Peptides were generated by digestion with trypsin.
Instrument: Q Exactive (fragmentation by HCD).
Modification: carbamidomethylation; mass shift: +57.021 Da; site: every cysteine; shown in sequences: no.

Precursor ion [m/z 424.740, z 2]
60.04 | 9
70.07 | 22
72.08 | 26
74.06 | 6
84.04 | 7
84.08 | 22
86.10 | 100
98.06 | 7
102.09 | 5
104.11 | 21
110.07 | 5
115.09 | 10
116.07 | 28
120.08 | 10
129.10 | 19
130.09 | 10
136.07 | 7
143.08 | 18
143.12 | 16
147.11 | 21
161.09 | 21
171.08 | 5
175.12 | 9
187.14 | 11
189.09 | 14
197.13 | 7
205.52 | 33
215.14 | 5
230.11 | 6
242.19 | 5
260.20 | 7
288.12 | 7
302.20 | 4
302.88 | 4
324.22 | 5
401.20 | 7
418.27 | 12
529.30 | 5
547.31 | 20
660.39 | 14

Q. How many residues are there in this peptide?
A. 8 residues long.

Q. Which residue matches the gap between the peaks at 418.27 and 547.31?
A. They sit 129.04 apart, and that matches glutamate (E) (residue mass 129.04).

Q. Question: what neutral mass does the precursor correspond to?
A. 847.465 Da = 2 × (m/z − 1.00728).

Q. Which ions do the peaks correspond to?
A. 60.04: a1, 74.06: imm T, 84.04: imm E-H2O, 84.08: imm K-NH3, 86.10: imm L/I, 129.10: y1-H2O, 130.09: y1-NH3, 147.11: y1, 161.09: a2, 171.08: b2-H2O, 187.14: TI-CO internal, 189.09: b2, 197.13: TI-H2O internal, 215.14: TI internal, 242.19: y2-H2O, 260.20: y2, 288.12: ESA internal, 401.20: IESA internal, 418.27: y4, 529.30: y5-H2O, 547.31: y5, 660.39: y6

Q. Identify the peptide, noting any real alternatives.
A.
1. STIESALK (confidence 0.99)

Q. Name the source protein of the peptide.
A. Translational activator of cytochrome c oxidase 1 (Taco1, Q8K0Z7), residues 117 to 124.

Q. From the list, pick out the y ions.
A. y1, y2, y4, y5 and y6.